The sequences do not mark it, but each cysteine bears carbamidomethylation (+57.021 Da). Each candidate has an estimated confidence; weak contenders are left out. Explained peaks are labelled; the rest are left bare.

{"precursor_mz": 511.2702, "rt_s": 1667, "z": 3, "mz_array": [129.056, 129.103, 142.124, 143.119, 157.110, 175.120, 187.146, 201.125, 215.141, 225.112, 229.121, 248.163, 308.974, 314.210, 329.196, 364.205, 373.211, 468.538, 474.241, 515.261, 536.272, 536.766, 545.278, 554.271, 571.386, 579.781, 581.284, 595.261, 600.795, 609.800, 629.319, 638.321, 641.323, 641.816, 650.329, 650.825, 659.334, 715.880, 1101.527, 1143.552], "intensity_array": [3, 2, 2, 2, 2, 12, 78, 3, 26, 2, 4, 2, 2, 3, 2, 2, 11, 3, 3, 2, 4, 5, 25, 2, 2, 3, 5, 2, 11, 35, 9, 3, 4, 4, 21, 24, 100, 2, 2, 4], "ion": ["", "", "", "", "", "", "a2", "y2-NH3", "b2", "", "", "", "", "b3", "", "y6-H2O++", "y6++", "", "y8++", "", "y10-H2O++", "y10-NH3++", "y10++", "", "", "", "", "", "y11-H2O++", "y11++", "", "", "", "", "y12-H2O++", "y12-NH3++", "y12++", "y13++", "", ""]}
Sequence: TIVEAASDEERLKA
Estimated probability: 0.90
Molecular formula: C64H110N18O25
Bonds covered: 6 of 13
Protein: Histone PARylation factor 1 (HPF1, Q9NWY4)
Protein positions: 254-267
Organism: Homo sapiens
Measured neutral mass: 1530.789 Da
Order taken from the database: S7-D8, E9-A14

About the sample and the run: Sample source (organism): Homo sapiens. Fragmentation method: HCD.